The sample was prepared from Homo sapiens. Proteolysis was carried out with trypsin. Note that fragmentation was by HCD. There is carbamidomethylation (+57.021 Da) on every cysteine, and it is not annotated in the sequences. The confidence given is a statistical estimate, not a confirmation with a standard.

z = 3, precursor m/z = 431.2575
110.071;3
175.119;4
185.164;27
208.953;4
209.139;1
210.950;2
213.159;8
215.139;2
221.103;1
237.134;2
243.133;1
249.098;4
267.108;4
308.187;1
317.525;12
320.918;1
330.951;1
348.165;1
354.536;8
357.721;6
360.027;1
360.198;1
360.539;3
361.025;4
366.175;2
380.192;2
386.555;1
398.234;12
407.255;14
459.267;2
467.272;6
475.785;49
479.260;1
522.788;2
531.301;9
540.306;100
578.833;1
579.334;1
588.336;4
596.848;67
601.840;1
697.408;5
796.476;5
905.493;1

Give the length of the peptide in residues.
Residue count: 11.

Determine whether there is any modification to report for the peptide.
No, none to report.

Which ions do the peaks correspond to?
175.119,y1+
360.198,y3+
459.267,y4+
308.187,y5++
357.721,y6++
407.255,y7++
475.785,y8++
317.525,y8+++
540.306,y9++
360.539,y9+++
596.848,y10++
398.234,y10+++
213.159,b2+
479.260,b4+
697.408,y6-NH3+
796.476,y7-NH3+
467.272,y8-NH3++
531.301,y9-H2O++
588.336,y10-NH3++
185.164,a2+
209.139,internal-HV-CO
215.139,internal-LE-CO
237.134,internal-HV
243.133,internal-LE
249.098,internal-EH-H2O
267.108,internal-EH
348.165,internal-EHV-H2O
366.175,internal-EHV
380.192,internal-LEH
110.071,imm H

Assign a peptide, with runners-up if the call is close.
VLEHVVRVNAR (99%)